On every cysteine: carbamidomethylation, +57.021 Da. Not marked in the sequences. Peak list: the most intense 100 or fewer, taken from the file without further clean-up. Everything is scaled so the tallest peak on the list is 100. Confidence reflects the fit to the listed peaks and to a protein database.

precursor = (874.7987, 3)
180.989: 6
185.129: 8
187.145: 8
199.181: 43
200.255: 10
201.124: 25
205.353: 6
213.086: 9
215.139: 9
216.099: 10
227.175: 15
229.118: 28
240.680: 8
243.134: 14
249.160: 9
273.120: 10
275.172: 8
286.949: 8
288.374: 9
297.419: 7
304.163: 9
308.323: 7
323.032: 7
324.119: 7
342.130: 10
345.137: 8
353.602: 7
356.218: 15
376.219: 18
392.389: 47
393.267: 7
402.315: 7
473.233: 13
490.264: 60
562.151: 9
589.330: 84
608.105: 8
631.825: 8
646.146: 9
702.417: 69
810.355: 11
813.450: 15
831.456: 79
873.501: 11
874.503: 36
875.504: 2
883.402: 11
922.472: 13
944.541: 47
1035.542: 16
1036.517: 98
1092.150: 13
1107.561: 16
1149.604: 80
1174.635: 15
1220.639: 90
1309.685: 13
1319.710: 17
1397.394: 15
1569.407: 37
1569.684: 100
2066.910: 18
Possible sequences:
1. LIEVSHWGNIAVEETLEIVNTGAK, probability 0.99
Modified residues: none; Chemical formula: C117H188N30O38; Theoretical neutral mass: 2621.3701 Da; Precursor error: +1.6 ppm; Explained intensity: 63%; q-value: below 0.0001; Taxon: Schistosoma mansoni
Fragment annotation:
  1036.52 b9
  1220.64 b11
  589.33 y6
  1149.60 b10
  831.46 y8
  702.42 y7
  490.26 y5
  944.54 y9
  199.18 a2
  229.12 internal EV
  201.12 y2-NH3
  376.22 y4
  1319.71 b12
  227.18 b2
  356.22 b3
  813.45 y8-H2O
  1174.64 y11
  243.13 internal IE
  922.47 b8
  473.23 y5-NH3
  216.10 internal NT
  273.12 internal NTG
  215.14 internal TL
  187.15 internal TL-CO
  275.17 y3
  185.13 internal IA

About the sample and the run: Biological source: Schistosoma mansoni. Sample details: material: esophageal fragment; time: adult, 45 days after mouse infection. Protein cleavage by trypsin.